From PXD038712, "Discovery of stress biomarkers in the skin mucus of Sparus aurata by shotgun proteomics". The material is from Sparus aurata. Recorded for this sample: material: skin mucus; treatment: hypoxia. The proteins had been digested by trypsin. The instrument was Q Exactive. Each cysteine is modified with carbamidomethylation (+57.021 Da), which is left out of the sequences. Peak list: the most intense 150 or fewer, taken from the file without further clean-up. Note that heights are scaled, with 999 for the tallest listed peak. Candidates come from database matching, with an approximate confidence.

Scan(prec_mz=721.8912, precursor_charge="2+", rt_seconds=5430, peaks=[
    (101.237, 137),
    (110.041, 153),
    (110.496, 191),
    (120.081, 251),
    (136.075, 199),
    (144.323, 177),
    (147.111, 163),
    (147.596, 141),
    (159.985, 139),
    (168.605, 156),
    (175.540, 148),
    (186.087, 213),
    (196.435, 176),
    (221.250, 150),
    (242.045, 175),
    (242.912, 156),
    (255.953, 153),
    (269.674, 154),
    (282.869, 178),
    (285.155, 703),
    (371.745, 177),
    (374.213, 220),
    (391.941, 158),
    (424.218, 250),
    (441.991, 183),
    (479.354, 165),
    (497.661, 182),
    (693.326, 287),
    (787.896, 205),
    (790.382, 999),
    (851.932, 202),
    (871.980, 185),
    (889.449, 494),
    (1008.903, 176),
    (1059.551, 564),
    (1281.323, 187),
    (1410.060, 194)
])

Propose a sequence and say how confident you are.
QGVVGIVPGFDQAR (prob. 0.99)

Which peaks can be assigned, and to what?
mz,ion
790.382,y7
285.155,b3
1059.551,y10
889.449,y8
693.326,y6
120.081,F immonium
424.218,b5-NH3
374.213,y3
186.087,b2

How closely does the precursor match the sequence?
Referenced to the computed m/z of 721.8912, the error is +0.1 ppm.

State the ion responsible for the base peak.
The peak at m/z 790.382 is y7: the last 7 residues (PGFDQAR), charge 1+.

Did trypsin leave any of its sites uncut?
No site was missed.